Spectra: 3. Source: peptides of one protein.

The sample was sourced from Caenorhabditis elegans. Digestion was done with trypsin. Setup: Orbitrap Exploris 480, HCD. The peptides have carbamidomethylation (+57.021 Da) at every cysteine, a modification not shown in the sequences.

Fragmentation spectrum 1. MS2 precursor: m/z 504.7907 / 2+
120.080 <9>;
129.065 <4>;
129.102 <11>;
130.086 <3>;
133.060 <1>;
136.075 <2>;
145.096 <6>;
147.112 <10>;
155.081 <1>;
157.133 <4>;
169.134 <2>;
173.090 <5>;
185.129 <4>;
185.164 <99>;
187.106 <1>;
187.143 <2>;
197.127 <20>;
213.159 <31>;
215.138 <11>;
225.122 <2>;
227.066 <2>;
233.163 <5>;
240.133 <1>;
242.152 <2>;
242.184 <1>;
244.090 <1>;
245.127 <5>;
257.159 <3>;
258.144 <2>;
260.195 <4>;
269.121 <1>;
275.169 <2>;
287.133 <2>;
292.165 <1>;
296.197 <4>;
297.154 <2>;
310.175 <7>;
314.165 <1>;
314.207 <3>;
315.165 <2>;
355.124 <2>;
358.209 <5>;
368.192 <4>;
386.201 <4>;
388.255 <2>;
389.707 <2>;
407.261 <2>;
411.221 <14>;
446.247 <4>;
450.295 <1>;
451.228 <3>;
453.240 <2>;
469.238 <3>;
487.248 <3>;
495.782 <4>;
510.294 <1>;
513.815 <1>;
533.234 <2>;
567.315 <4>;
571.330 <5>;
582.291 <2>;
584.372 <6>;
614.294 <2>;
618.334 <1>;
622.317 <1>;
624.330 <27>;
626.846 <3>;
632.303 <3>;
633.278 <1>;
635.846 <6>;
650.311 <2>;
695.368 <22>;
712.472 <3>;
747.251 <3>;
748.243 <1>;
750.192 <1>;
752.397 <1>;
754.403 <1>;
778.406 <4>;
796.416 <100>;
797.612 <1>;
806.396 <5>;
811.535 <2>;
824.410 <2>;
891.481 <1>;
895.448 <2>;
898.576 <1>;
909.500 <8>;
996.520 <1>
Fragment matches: 129.065 = internal-AG, 129.102 = y1-H2O, 130.086 = y1-NH3, 136.075 = Imm-Y, 145.096 = internal-TA-CO, 147.112 = y1, 155.081 = internal-TA-H2O, 173.090 = internal-TA, 185.164 = a2, 187.143 = internal-IT-CO, 197.127 = internal-IT-H2O, 213.159 = b2, 215.138 = internal-IT, 240.133 = internal-GVT-H2O, 258.144 = internal-GVT, 287.133 = internal-TAGG, 292.165 = y2-H2O, 296.197 = b3-H2O, 310.175 = y2, 314.207 = b3, 315.165 = internal-GGVT, 389.707 = y8-H2O^2+, 411.221 = y3, 446.247 = y9-H2O^2+, 495.782 = prec-H2O^2+, 510.294 = y4, 567.315 = y5, 624.330 = y6, 695.368 = y7, 778.406 = y8-H2O, 796.416 = y8, 891.481 = y9-H2O, 909.500 = y9
Matches:
  VITAGGVTYK | 0.99

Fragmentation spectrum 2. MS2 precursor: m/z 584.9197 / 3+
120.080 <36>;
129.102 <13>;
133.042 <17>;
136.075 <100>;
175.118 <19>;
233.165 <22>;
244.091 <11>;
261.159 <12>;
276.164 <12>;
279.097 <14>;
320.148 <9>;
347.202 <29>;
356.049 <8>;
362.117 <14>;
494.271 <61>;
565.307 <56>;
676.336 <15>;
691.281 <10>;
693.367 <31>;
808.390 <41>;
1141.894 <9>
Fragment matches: 120.080 = Imm-F, 133.042 = Imm-C(cam), 136.075 = Imm-Y, 175.118 = y1, 233.165 = a2, 244.091 = internal-DQ, 261.159 = b2, 276.164 = y2, 279.097 = internal-YD, 347.202 = y3, 494.271 = y4, 565.307 = y5, 676.336 = y6-NH3, 693.367 = y6, 808.390 = y7
Matches:
  IFCSNCYDQAFATR | 0.99

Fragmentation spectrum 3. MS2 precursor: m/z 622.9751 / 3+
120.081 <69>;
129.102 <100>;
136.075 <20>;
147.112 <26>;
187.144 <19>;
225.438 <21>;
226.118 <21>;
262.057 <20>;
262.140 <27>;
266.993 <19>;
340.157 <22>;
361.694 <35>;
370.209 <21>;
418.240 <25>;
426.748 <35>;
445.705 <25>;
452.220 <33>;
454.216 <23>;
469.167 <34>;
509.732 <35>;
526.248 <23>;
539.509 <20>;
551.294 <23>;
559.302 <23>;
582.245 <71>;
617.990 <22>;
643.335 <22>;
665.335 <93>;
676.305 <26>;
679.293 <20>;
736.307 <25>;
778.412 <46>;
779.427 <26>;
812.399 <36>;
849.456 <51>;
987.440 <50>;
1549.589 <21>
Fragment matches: 136.075 = Imm-Y, 340.157 = b6^2+, 445.705 = b8^2+, 452.220 = y3, 469.167 = b4, 509.732 = b9^2+, 551.294 = y4, 582.245 = b5, 643.335 = y11^2+, 665.335 = y5, 679.293 = b6, 778.412 = y6, 849.456 = y7
Matches:
  SDHELPPNQALNVYNR | 0.99

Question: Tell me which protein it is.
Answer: Protein espinas (lim-9, A0A0K3AQM0).

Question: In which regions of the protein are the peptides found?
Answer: SDHELPPNQALNVYNR (289-304), IFCSNCYDQAFATR (595-608), VITAGGVTYK (676-685).

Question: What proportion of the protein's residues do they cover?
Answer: Of the 793 residues in the protein, the peptides cover 40, or 5%.